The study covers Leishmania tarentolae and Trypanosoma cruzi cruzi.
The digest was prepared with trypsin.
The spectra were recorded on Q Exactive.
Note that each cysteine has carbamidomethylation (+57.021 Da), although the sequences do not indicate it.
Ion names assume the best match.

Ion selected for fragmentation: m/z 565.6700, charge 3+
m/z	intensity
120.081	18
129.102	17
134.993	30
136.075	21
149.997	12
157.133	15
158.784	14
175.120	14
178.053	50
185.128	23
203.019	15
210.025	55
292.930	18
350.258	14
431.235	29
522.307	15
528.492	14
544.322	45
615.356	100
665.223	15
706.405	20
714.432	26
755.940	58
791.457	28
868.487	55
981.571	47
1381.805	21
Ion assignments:
y1 175.120
y3 431.235
y4 544.322
y5 615.356
y6 714.432
y12++ 706.405
y13++ 755.940
y14++ 791.457
b2 185.128
b8 868.487
b9 981.571
a2 157.133
Leading candidate: LAVERVAELVALQQR [99%]
PTMs: none
Molecular formula: C74H131N23O22
Theoretical neutral mass: 1693.9839 Da
Precursor mass error: +2.5 ppm
Cleavages seen: 9 of 14
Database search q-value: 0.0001
Order not shown by the fragments: E4-E8